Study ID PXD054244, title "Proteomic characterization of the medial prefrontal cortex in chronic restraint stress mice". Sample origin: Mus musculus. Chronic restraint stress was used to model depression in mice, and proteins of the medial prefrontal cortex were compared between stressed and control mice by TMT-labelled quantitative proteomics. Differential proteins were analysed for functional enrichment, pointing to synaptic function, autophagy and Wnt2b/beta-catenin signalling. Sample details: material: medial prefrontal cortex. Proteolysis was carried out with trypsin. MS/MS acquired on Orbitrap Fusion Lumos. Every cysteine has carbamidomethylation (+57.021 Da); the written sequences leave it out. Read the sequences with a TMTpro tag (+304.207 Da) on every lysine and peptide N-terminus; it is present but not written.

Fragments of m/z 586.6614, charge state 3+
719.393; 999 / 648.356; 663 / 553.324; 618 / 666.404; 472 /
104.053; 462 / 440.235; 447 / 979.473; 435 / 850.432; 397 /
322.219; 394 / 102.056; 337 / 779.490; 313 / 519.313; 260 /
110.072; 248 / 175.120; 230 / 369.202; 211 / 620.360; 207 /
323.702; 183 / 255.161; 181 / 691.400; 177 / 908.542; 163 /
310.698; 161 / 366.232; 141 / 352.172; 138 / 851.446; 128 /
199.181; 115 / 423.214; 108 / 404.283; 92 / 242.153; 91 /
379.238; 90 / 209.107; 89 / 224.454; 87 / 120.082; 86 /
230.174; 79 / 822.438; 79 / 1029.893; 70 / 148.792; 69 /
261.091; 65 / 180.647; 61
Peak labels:
175.120  y(1)
369.202  y(3)
440.235  y(4)
553.324  y(5)
666.404  y(6)
779.490  y(7)
908.542  y(8)
404.283  b(1)
519.313  b(2)
648.356  b(3)
719.393  b(4)
850.432  b(5)
979.473  b(6)
352.172  y(3)-NH3
423.214  y(4)-NH3
620.360  a(3)
691.400  a(4)
822.438  a(5)
261.091  ME internal
102.056  imm E
104.053  imm M
110.072  imm H
First choice: VDEAMELIIAHGR
Chance of being right: 99%
Mods: only the fixed ones
Formula: C70[13C]7H129N19[15N]2O23S
Monoisotopic mass: 1756.9466 Da
Mass error: +8.9 ppm
Matched intensity: 78%
Cleavages seen: 11 of 12
Order not shown by the fragments: H11-G12